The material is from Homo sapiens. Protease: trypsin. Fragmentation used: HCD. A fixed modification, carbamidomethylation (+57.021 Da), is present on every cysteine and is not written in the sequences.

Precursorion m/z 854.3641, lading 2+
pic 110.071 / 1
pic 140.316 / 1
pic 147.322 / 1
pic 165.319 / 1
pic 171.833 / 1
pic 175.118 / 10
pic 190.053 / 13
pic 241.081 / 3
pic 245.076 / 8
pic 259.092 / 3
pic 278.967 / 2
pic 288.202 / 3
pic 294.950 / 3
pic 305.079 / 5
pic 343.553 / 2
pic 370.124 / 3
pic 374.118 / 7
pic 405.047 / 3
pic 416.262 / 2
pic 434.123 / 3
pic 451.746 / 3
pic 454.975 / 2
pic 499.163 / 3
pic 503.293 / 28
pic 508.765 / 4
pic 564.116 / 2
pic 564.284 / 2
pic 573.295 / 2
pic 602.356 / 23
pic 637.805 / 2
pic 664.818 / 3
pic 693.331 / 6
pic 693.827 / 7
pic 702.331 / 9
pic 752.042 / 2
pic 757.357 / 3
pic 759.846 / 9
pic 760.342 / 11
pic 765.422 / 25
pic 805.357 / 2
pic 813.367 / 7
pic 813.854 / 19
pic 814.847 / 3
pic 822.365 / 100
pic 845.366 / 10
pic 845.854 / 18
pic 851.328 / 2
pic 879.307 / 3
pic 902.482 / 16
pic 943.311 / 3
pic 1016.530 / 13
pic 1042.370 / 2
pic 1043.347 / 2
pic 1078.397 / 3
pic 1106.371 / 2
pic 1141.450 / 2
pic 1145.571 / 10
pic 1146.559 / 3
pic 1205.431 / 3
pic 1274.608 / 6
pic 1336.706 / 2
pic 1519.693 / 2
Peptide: (ac)-M(ox)DEEENHYVSQLR, 0.99
Modifications: acetylation on the N-terminus and oxidation on M1
Calculated mass: 1706.7206 Da
Precursor error: -4.1 ppm
Cleavages seen: 12 of 12
Protein: Ninein-like protein (NINL, Q9Y2I6)
Residues: 1-13
Stretches of unproven order: none
Fragment ions: 110.071 is H immonium; 175.118 is y1; 190.053 is b1; 241.081 is b2-CH4SO; 245.076 is int. DE; 259.092 is int. EE; 288.202 is y2; 305.079 is b2; 370.124 is b3-CH4SO; 374.118 is int. DEE; 416.262 is y3; 434.123 is b3; 451.746 is y7 2+; 499.163 is b4-CH4SO; 503.293 is y4; 508.765 is y8 2+; 564.284 is y9-H2O 2+; 573.295 is y9 2+; 602.356 is y5; 637.805 is y10 2+; 693.331 is y11-H2O 2+; 693.827 is y11-NH3 2+; 702.331 is y11 2+; 759.846 is y12 2+; 760.342 is y12 2+ isotope; 765.422 is y6; 822.365 is precursor-CH4SO 2+; 845.366 is precursor-H2O 2+; 845.854 is precursor-NH3 2+; 879.307 is b7-CH4SO; 902.482 is y7; 943.311 is b7; 1016.530 is y8; 1042.370 is b8-CH4SO; 1106.371 is b8; 1145.571 is y9; 1205.431 is b9; 1274.608 is y10